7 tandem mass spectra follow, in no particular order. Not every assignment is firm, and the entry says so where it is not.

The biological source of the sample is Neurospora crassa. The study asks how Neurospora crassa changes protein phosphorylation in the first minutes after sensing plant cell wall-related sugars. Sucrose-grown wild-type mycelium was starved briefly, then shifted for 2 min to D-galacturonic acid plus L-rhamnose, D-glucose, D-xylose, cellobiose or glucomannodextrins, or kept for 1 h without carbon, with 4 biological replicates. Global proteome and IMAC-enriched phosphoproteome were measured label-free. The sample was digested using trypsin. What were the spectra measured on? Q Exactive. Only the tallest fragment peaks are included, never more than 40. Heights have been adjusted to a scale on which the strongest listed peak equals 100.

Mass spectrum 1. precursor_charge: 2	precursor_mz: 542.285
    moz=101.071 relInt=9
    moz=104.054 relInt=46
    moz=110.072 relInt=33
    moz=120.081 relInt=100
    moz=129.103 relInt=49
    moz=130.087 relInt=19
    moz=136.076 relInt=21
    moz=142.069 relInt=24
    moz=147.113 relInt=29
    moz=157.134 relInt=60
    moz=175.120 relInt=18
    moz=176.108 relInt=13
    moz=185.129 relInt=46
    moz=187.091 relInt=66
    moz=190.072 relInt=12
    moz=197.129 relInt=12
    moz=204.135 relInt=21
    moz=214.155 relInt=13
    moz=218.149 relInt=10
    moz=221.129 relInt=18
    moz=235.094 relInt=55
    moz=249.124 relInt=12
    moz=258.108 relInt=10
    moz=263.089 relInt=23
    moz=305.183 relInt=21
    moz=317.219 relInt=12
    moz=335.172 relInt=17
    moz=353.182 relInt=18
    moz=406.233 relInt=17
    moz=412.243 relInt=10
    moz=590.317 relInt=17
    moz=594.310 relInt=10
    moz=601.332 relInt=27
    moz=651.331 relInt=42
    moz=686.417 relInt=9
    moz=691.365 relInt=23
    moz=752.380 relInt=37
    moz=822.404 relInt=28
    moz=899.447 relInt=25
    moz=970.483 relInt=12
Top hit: IAFTGSTTTGK
Match probability: 99%
Peak labels:
    moz=101.071 relInt=9 annotation=?
    moz=104.054 relInt=46 annotation=?
    moz=110.072 relInt=33 annotation=?
    moz=120.081 relInt=100 annotation=immonium F
    moz=129.103 relInt=49 annotation=y1-18
    moz=130.087 relInt=19 annotation=y1-17
    moz=136.076 relInt=21 annotation=?
    moz=142.069 relInt=24 annotation=?
    moz=147.113 relInt=29 annotation=y1
    moz=157.134 relInt=60 annotation=a2
    moz=175.120 relInt=18 annotation=?
    moz=176.108 relInt=13 annotation=?
    moz=185.129 relInt=46 annotation=b2
    moz=187.091 relInt=66 annotation=?
    moz=190.072 relInt=12 annotation=?
    moz=197.129 relInt=12 annotation=?
    moz=204.135 relInt=21 annotation=y2
    moz=214.155 relInt=13 annotation=?
    moz=218.149 relInt=10 annotation=?
    moz=221.129 relInt=18 annotation=int(FT-28)
    moz=235.094 relInt=55 annotation=?
    moz=249.124 relInt=12 annotation=int(FT)
    moz=258.108 relInt=10 annotation=?
    moz=263.089 relInt=23 annotation=?
    moz=305.183 relInt=21 annotation=y3
    moz=317.219 relInt=12 annotation=?
    moz=335.172 relInt=17 annotation=?
    moz=353.182 relInt=18 annotation=?
    moz=406.233 relInt=17 annotation=y4
    moz=412.243 relInt=10 annotation=?
    moz=590.317 relInt=17 annotation=?
    moz=594.310 relInt=10 annotation=y6
    moz=601.332 relInt=27 annotation=?
    moz=651.331 relInt=42 annotation=y7
    moz=686.417 relInt=9 annotation=?
    moz=691.365 relInt=23 annotation=?
    moz=752.380 relInt=37 annotation=y8
    moz=822.404 relInt=28 annotation=?
    moz=899.447 relInt=25 annotation=y9
    moz=970.483 relInt=12 annotation=y10

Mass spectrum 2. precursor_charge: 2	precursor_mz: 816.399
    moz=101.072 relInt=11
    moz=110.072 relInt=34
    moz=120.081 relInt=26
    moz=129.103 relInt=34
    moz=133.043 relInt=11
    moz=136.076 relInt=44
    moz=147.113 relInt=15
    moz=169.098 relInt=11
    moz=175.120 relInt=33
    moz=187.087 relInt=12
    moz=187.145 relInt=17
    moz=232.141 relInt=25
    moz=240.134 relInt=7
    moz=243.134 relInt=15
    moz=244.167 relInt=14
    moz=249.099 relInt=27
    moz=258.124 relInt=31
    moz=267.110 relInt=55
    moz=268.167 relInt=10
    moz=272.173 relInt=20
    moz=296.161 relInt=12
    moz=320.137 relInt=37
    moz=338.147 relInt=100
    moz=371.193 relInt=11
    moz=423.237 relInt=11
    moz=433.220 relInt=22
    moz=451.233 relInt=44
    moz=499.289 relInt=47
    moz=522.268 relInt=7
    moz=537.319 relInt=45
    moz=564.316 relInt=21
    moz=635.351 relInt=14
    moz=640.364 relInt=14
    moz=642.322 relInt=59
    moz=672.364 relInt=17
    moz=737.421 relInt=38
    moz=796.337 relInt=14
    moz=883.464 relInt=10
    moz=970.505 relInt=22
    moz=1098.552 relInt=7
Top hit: AWFEQSTSGTPPAPR
Match probability: 99%
Peak labels:
    moz=101.072 relInt=11 annotation=immonium Q
    moz=110.072 relInt=34 annotation=?
    moz=120.081 relInt=26 annotation=immonium F
    moz=129.103 relInt=34 annotation=?
    moz=133.043 relInt=11 annotation=?
    moz=136.076 relInt=44 annotation=?
    moz=147.113 relInt=15 annotation=?
    moz=169.098 relInt=11 annotation=?
    moz=175.120 relInt=33 annotation=y1
    moz=187.087 relInt=12 annotation=?
    moz=187.145 relInt=17 annotation=?
    moz=232.141 relInt=25 annotation=?
    moz=240.134 relInt=7 annotation=?
    moz=243.134 relInt=15 annotation=?
    moz=244.167 relInt=14 annotation=?
    moz=249.099 relInt=27 annotation=?
    moz=258.124 relInt=31 annotation=b2
    moz=267.110 relInt=55 annotation=?
    moz=268.167 relInt=10 annotation=?
    moz=272.173 relInt=20 annotation=y2
    moz=296.161 relInt=12 annotation=int(TPP)
    moz=320.137 relInt=37 annotation=?
    moz=338.147 relInt=100 annotation=?
    moz=371.193 relInt=11 annotation=?
    moz=423.237 relInt=11 annotation=y4-17
    moz=433.220 relInt=22 annotation=?
    moz=451.233 relInt=44 annotation=?
    moz=499.289 relInt=47 annotation=?
    moz=522.268 relInt=7 annotation=?
    moz=537.319 relInt=45 annotation=y5
    moz=564.316 relInt=21 annotation=?
    moz=635.351 relInt=14 annotation=?
    moz=640.364 relInt=14 annotation=?
    moz=642.322 relInt=59 annotation=?
    moz=672.364 relInt=17 annotation=?
    moz=737.421 relInt=38 annotation=?
    moz=796.337 relInt=14 annotation=?
    moz=883.464 relInt=10 annotation=y9
    moz=970.505 relInt=22 annotation=y10
    moz=1098.552 relInt=7 annotation=y11

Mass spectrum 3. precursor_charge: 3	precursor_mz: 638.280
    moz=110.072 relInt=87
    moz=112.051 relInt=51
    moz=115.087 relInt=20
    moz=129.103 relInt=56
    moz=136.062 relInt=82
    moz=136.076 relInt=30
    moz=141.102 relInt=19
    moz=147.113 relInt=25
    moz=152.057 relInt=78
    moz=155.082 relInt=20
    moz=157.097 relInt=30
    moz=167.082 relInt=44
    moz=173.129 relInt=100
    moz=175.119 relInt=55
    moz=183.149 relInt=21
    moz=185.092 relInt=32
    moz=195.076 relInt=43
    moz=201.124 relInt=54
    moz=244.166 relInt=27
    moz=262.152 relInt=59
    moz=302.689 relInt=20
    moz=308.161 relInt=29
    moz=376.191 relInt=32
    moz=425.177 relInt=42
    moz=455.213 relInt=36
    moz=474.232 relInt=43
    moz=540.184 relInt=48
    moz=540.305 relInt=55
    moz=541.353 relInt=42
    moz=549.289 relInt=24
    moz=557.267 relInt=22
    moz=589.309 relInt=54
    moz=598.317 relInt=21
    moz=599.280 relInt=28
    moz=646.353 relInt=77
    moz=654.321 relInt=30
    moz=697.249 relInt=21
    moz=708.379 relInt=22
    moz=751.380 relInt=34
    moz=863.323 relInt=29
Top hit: SLATTANPNDS(+79.97)DPSSSLR
Match probability: 50%
Runners-up: SLATT(+79.97)ANPNDSDPSSSLR (5%); SLAT(+79.97)TANPNDSDPSSSLR (5%)
Positional isomers that this scan does not fully resolve.
Peak labels, assuming the first:
    moz=110.072 relInt=87 annotation=?
    moz=112.051 relInt=51 annotation=?
    moz=115.087 relInt=20 annotation=?
    moz=129.103 relInt=56 annotation=?
    moz=136.062 relInt=82 annotation=?
    moz=136.076 relInt=30 annotation=?
    moz=141.102 relInt=19 annotation=?
    moz=147.113 relInt=25 annotation=?
    moz=152.057 relInt=78 annotation=?
    moz=155.082 relInt=20 annotation=?
    moz=157.097 relInt=30 annotation=?
    moz=167.082 relInt=44 annotation=?
    moz=173.129 relInt=100 annotation=a2
    moz=175.119 relInt=55 annotation=y1
    moz=183.149 relInt=21 annotation=?
    moz=185.092 relInt=32 annotation=?
    moz=195.076 relInt=43 annotation=?
    moz=201.124 relInt=54 annotation=b2
    moz=244.166 relInt=27 annotation=a3
    moz=262.152 relInt=59 annotation=?
    moz=302.689 relInt=20 annotation=?
    moz=308.161 relInt=29 annotation=?
    moz=376.191 relInt=32 annotation=?
    moz=425.177 relInt=42 annotation=?
    moz=455.213 relInt=36 annotation=?
    moz=474.232 relInt=43 annotation=?
    moz=540.184 relInt=48 annotation=?
    moz=540.305 relInt=55 annotation=?
    moz=541.353 relInt=42 annotation=?
    moz=549.289 relInt=24 annotation=y5
    moz=557.267 relInt=22 annotation=?
    moz=589.309 relInt=54 annotation=?
    moz=598.317 relInt=21 annotation=?
    moz=599.280 relInt=28 annotation=?
    moz=646.353 relInt=77 annotation=y6
    moz=654.321 relInt=30 annotation=?
    moz=697.249 relInt=21 annotation=?
    moz=708.379 relInt=22 annotation=?
    moz=751.380 relInt=34 annotation=?
    moz=863.323 relInt=29 annotation=?

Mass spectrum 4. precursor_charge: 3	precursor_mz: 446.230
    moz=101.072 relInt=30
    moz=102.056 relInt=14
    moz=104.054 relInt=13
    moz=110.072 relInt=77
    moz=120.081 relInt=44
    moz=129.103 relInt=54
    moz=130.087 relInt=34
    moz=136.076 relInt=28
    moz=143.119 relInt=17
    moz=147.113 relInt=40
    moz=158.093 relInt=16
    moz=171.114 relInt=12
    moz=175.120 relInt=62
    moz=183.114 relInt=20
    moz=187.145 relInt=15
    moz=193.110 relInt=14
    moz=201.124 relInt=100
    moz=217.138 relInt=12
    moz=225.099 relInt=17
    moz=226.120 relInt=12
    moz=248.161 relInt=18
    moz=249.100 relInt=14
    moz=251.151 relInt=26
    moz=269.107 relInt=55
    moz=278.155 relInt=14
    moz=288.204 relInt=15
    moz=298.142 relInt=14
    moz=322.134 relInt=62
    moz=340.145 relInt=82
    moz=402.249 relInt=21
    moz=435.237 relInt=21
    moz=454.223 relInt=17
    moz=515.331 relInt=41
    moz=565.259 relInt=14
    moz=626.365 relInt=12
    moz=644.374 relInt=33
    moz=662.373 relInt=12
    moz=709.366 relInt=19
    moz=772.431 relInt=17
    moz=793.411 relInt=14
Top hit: HMAPQQELNIR
Match probability: 99%
Peak labels:
    moz=101.072 relInt=30 annotation=immonium Q
    moz=102.056 relInt=14 annotation=immonium E
    moz=104.054 relInt=13 annotation=immonium M
    moz=110.072 relInt=77 annotation=immonium H
    moz=120.081 relInt=44 annotation=?
    moz=129.103 relInt=54 annotation=?
    moz=130.087 relInt=34 annotation=?
    moz=136.076 relInt=28 annotation=?
    moz=143.119 relInt=17 annotation=?
    moz=147.113 relInt=40 annotation=?
    moz=158.093 relInt=16 annotation=y1-17
    moz=171.114 relInt=12 annotation=?
    moz=175.120 relInt=62 annotation=y1
    moz=183.114 relInt=20 annotation=?
    moz=187.145 relInt=15 annotation=?
    moz=193.110 relInt=14 annotation=y3-17^2+
    moz=201.124 relInt=100 annotation=?
    moz=217.138 relInt=12 annotation=?
    moz=225.099 relInt=17 annotation=?
    moz=226.120 relInt=12 annotation=int(PQ)
    moz=248.161 relInt=18 annotation=?
    moz=249.100 relInt=14 annotation=?
    moz=251.151 relInt=26 annotation=?
    moz=269.107 relInt=55 annotation=b2
    moz=278.155 relInt=14 annotation=?
    moz=288.204 relInt=15 annotation=y2
    moz=298.142 relInt=14 annotation=?
    moz=322.134 relInt=62 annotation=b3-18
    moz=340.145 relInt=82 annotation=b3
    moz=402.249 relInt=21 annotation=y3
    moz=435.237 relInt=21 annotation=?
    moz=454.223 relInt=17 annotation=?
    moz=515.331 relInt=41 annotation=y4
    moz=565.259 relInt=14 annotation=b5
    moz=626.365 relInt=12 annotation=y5-18
    moz=644.374 relInt=33 annotation=y5
    moz=662.373 relInt=12 annotation=?
    moz=709.366 relInt=19 annotation=?
    moz=772.431 relInt=17 annotation=y6
    moz=793.411 relInt=14 annotation=?

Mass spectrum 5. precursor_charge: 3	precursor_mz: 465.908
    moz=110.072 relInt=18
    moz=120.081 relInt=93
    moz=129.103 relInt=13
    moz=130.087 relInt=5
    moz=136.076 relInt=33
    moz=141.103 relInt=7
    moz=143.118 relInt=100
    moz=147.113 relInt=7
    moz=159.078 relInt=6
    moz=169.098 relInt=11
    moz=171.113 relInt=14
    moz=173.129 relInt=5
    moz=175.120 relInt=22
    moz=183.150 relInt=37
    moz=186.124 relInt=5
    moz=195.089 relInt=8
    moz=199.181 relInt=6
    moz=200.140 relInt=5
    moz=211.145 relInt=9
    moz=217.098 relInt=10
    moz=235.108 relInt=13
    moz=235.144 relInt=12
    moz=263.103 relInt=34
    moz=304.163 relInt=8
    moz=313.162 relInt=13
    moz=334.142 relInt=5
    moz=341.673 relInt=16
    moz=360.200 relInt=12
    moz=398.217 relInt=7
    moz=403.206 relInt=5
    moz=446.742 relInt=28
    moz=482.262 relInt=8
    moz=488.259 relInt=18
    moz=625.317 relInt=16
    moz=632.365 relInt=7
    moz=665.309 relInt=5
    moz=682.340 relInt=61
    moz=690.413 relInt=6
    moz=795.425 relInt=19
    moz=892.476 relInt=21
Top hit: GIFDAPIGHQANR
Match probability: 99%
Peak labels:
    moz=110.072 relInt=18 annotation=immonium H
    moz=120.081 relInt=93 annotation=immonium F
    moz=129.103 relInt=13 annotation=?
    moz=130.087 relInt=5 annotation=?
    moz=136.076 relInt=33 annotation=?
    moz=141.103 relInt=7 annotation=int(AP-28)
    moz=143.118 relInt=100 annotation=a2
    moz=147.113 relInt=7 annotation=?
    moz=159.078 relInt=6 annotation=?
    moz=169.098 relInt=11 annotation=int(AP)
    moz=171.113 relInt=14 annotation=b2
    moz=173.129 relInt=5 annotation=?
    moz=175.120 relInt=22 annotation=y1
    moz=183.150 relInt=37 annotation=int(PI-28)
    moz=186.124 relInt=5 annotation=?
    moz=195.089 relInt=8 annotation=int(GH)
    moz=199.181 relInt=6 annotation=?
    moz=200.140 relInt=5 annotation=?
    moz=211.145 relInt=9 annotation=int(PI)
    moz=217.098 relInt=10 annotation=?
    moz=235.108 relInt=13 annotation=int(FD-28)
    moz=235.144 relInt=12 annotation=?
    moz=263.103 relInt=34 annotation=int(FD)
    moz=304.163 relInt=8 annotation=?
    moz=313.162 relInt=13 annotation=y5^2+
    moz=334.142 relInt=5 annotation=int(FDA)
    moz=341.673 relInt=16 annotation=y6^2+
    moz=360.200 relInt=12 annotation=y3
    moz=398.217 relInt=7 annotation=y7^2+
    moz=403.206 relInt=5 annotation=?
    moz=446.742 relInt=28 annotation=y8^2+
    moz=482.262 relInt=8 annotation=y9^2+
    moz=488.259 relInt=18 annotation=y4
    moz=625.317 relInt=16 annotation=y5
    moz=632.365 relInt=7 annotation=?
    moz=665.309 relInt=5 annotation=y6-17
    moz=682.340 relInt=61 annotation=y6
    moz=690.413 relInt=6 annotation=?
    moz=795.425 relInt=19 annotation=y7
    moz=892.476 relInt=21 annotation=y8

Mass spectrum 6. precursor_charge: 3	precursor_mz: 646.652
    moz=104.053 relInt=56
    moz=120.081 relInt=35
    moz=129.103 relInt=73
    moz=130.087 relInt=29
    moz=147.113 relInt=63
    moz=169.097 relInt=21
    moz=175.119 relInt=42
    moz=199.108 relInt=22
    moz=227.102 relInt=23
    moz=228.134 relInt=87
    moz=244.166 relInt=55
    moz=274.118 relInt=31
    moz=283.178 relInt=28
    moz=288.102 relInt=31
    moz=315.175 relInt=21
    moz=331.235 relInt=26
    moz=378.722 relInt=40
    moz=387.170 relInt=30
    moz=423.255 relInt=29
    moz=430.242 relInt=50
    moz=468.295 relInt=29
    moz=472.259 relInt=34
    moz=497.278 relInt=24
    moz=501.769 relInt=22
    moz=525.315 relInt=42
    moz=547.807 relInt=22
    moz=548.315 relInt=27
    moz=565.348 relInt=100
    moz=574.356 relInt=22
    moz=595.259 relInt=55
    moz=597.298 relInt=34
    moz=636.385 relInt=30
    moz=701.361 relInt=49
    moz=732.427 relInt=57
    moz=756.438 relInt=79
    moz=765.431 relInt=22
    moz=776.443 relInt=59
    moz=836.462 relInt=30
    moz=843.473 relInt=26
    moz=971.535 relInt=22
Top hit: RTS(+79.97)AVPSSTGASPTKPSAR
Match probability: 60%
Runners-up: RT(+79.97)SAVPSSTGASPTKPSAR (30%)
Positional isomers that this scan does not fully resolve.
Peak labels, assuming the first:
    moz=104.053 relInt=56 annotation=?
    moz=120.081 relInt=35 annotation=?
    moz=129.103 relInt=73 annotation=?
    moz=130.087 relInt=29 annotation=?
    moz=147.113 relInt=63 annotation=?
    moz=169.097 relInt=21 annotation=?
    moz=175.119 relInt=42 annotation=y1
    moz=199.108 relInt=22 annotation=?
    moz=227.102 relInt=23 annotation=?
    moz=228.134 relInt=87 annotation=?
    moz=244.166 relInt=55 annotation=?
    moz=274.118 relInt=31 annotation=?
    moz=283.178 relInt=28 annotation=?
    moz=288.102 relInt=31 annotation=?
    moz=315.175 relInt=21 annotation=y3-18
    moz=331.235 relInt=26 annotation=?
    moz=378.722 relInt=40 annotation=y7^2+
    moz=387.170 relInt=30 annotation=?
    moz=423.255 relInt=29 annotation=?
    moz=430.242 relInt=50 annotation=y4
    moz=468.295 relInt=29 annotation=?
    moz=472.259 relInt=34 annotation=?
    moz=497.278 relInt=24 annotation=b5-98
    moz=501.769 relInt=22 annotation=?
    moz=525.315 relInt=42 annotation=?
    moz=547.807 relInt=22 annotation=?
    moz=548.315 relInt=27 annotation=?
    moz=565.348 relInt=100 annotation=?
    moz=574.356 relInt=22 annotation=?
    moz=595.259 relInt=55 annotation=b5
    moz=597.298 relInt=34 annotation=?
    moz=636.385 relInt=30 annotation=?
    moz=701.361 relInt=49 annotation=?
    moz=732.427 relInt=57 annotation=?
    moz=756.438 relInt=79 annotation=y7
    moz=765.431 relInt=22 annotation=?
    moz=776.443 relInt=59 annotation=?
    moz=836.462 relInt=30 annotation=?
    moz=843.473 relInt=26 annotation=y8
    moz=971.535 relInt=22 annotation=y10

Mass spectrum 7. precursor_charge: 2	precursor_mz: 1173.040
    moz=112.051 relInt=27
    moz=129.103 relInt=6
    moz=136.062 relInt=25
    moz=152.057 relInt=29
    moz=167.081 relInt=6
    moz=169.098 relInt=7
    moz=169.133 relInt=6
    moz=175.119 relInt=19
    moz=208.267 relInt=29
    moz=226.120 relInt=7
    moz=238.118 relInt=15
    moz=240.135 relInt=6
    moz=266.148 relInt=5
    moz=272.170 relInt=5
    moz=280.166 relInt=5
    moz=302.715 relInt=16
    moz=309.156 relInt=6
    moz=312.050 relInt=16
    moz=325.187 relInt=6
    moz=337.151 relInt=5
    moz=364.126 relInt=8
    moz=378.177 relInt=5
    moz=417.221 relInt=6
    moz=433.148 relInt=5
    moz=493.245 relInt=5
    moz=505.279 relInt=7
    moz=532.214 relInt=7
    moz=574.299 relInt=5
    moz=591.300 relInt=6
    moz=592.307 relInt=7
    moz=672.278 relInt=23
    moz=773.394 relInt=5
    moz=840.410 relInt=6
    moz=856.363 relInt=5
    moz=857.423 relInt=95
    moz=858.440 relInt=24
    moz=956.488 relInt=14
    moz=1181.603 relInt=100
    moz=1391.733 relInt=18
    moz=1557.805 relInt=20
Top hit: VPS(+79.97)PAASPS(+79.97)PIPQVPQQSGGQR
Match probability: 85%
Peak labels:
    moz=112.051 relInt=27 annotation=?
    moz=129.103 relInt=6 annotation=?
    moz=136.062 relInt=25 annotation=?
    moz=152.057 relInt=29 annotation=?
    moz=167.081 relInt=6 annotation=?
    moz=169.098 relInt=7 annotation=int(PA)
    moz=169.133 relInt=6 annotation=a2
    moz=175.119 relInt=19 annotation=y1
    moz=208.267 relInt=29 annotation=?
    moz=226.120 relInt=7 annotation=int(PQ)
    moz=238.118 relInt=15 annotation=?
    moz=240.135 relInt=6 annotation=int(PAA)
    moz=266.148 relInt=5 annotation=b3-98
    moz=272.170 relInt=5 annotation=?
    moz=280.166 relInt=5 annotation=?
    moz=302.715 relInt=16 annotation=?
    moz=309.156 relInt=6 annotation=?
    moz=312.050 relInt=16 annotation=?
    moz=325.187 relInt=6 annotation=int(PQV)
    moz=337.151 relInt=5 annotation=?
    moz=364.126 relInt=8 annotation=b3
    moz=378.177 relInt=5 annotation=?
    moz=417.221 relInt=6 annotation=y4
    moz=433.148 relInt=5 annotation=int(PS(+79.97)PA)
    moz=493.245 relInt=5 annotation=?
    moz=505.279 relInt=7 annotation=b6-98
    moz=532.214 relInt=7 annotation=b5
    moz=574.299 relInt=5 annotation=?
    moz=591.300 relInt=6 annotation=y11^2+
    moz=592.307 relInt=7 annotation=b7-98
    moz=672.278 relInt=23 annotation=b7-18
    moz=773.394 relInt=5 annotation=?
    moz=840.410 relInt=6 annotation=?
    moz=856.363 relInt=5 annotation=b9-98
    moz=857.423 relInt=95 annotation=y8
    moz=858.440 relInt=24 annotation=y17-98^2+
    moz=956.488 relInt=14 annotation=y9
    moz=1181.603 relInt=100 annotation=y11
    moz=1391.733 relInt=18 annotation=y13
    moz=1557.805 relInt=20 annotation=y15-98